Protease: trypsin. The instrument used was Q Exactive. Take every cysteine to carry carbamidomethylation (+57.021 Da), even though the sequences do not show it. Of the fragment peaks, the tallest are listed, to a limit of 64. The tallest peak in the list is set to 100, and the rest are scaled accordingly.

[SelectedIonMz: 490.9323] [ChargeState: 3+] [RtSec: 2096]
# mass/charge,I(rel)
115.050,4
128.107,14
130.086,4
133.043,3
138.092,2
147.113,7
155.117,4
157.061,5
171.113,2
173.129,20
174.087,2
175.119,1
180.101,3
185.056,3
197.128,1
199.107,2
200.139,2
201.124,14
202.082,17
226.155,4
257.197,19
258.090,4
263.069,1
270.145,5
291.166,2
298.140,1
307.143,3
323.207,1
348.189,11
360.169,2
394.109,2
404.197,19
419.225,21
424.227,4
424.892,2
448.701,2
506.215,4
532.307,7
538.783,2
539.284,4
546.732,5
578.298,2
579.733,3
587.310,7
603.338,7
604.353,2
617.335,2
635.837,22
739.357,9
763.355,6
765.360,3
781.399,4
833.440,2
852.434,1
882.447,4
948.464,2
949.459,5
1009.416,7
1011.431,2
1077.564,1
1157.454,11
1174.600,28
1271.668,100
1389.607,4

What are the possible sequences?
VTPPKDETAIAGGSK
Assignment confidence: 99%

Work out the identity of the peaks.
- 147.11: y1
- 291.17: y3
- 348.19: y4
- 419.23: y5
- 532.31: y6
- 833.44: y9
- 948.46: y10
- 538.78: y11++
- 587.31: y12++
- 635.84: y13++
- 424.23: y13+++
- 201.12: b2
- 130.09: y1-NH3
- 578.30: y12-H2O++
- 173.13: a2
- 202.08: GGS internal
- 323.21: PPK internal